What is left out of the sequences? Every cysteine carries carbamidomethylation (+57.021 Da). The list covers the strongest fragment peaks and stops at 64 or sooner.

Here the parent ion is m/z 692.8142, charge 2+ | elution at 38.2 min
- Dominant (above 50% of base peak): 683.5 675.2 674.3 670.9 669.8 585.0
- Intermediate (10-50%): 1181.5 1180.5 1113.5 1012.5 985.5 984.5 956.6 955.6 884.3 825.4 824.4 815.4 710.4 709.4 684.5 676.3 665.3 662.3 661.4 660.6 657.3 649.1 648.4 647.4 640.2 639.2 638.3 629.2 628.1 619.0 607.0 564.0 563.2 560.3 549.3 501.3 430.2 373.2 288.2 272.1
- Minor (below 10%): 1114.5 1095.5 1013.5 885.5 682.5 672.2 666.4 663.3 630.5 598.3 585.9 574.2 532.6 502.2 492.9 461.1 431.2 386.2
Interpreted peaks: y2 +PR at 272.1; y3 +T at 373.2; y4 +G at 430.2; y5 +A at 501.3; y6 +H at 638.3; y7 +A at 709.4; y8 +D at 824.4; y9 +C at 984.5; y9++ at 492.9; y10++ +L at 549.3; y11++ +D at 607.0; b3 +TAD at 288.2; b8 at 884.3; b10 +AG at 1012.5; b11 +T at 1113.5; b11-H2O at 1095.5; prec-H2O++ at 683.5; y4 isotope at 431.2; y5 isotope at 502.2; y6 isotope at 639.2; y7 isotope at 710.4; y8 isotope at 825.4; y9 isotope at 985.5; b10 isotope at 1013.5; b11 isotope at 1114.5
Call: TADLCDAHAGTPR
How sure: 0.99
Not ruled out: none close
Elemental formula: C55H89N19O21S; Calculated mass: 1383.6201 Da; Error: -4.5 ppm; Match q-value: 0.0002; Neutral mass: 1383.614 Da; Order taken from the database: T1-A2, P12-R13

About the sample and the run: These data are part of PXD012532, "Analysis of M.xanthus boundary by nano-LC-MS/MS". The material is from Myxococcus xanthus DK 1622. Conditions of this sample: strain: DK1622; material: colony cells from interaction zone; medium: CTT agar (1.5%); pairing: wild type with wild type (non-boundary); genotype: wild type. Enzyme: trypsin. Recorded with CID fragmentation (instrument: LTQ Orbitrap Velos). Fragment tolerance: 0.5 m/z.